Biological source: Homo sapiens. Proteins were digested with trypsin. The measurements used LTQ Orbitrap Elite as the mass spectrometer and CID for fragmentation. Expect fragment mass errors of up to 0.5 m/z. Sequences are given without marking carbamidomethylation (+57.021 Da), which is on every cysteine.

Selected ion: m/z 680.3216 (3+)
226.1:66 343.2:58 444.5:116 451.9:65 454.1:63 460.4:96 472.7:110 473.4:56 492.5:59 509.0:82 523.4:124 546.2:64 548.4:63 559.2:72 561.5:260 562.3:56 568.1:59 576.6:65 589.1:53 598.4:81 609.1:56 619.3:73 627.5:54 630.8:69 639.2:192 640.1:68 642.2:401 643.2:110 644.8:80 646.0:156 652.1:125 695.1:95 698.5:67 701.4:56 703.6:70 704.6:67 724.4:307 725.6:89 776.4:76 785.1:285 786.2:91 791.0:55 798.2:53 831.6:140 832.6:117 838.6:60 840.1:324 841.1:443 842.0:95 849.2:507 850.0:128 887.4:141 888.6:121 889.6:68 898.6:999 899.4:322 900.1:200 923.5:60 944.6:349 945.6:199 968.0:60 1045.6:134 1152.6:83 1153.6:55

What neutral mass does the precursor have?
A neutral mass of 2037.943 Da follows from (m/z − 1.00728) × 3.

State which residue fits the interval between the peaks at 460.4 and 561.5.
Observed 101.1, residue mass 101.0, matched to threonine (T).

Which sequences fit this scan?
- DKVQYECATGYYTAGGKK - very strong, 99%

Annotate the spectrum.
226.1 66 b2-18
343.2 58 b3
444.5 116 y8^2
451.9 65 none
454.1 63 none
460.4 96 y5
472.7 110 y9^2
473.4 56 none
492.5 59 none
509.0 82 none
523.4 124 y10^2
546.2 64 none
548.4 63 b9^2
559.2 72 none
561.5 260 y6
562.3 56 y6 iso1
568.1 59 none
576.6 65 none
589.1 53 none
598.4 81 none
609.1 56 none
619.3 73 none
627.5 54 none
630.8 69 none
639.2 192 y12^2
640.1 68 none
642.2 401 y17^3
643.2 110 none
644.8 80 none
646.0 156 none
652.1 125 none
695.1 95 none
698.5 67 none
701.4 56 none
703.6 70 y13^2
704.6 67 none
724.4 307 y7
725.6 89 y7 iso1
776.4 76 none
785.1 285 y14^2
786.2 91 none
791.0 55 none
798.2 53 none
831.6 140 none
832.6 117 none
838.6 60 none
840.1 324 y15-18^2
841.1 443 none
842.0 95 none
849.2 507 y15^2
850.0 128 none
887.4 141 y8
888.6 121 none
889.6 68 none
898.6 999 y16^2
899.4 322 none
900.1 200 none
923.5 60 b7
944.6 349 y9
945.6 199 y9 iso1
968.0 60 none
1045.6 134 y10
1152.6 83 b10
1153.6 55 b10 iso1

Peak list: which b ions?
b3, b7, b9 and b10.

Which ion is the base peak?
The identity of the m/z 898.6 peak is y16^2: the last 16 residues (VQYECATGYYTAGGKK), charge 2+.

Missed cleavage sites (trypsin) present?
2 skipped, after K2 and K17.

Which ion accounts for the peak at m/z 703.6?
The identity of the m/z 703.6 peak is y13^2: the last 13 residues (ECATGYYTAGGKK), charge 2+.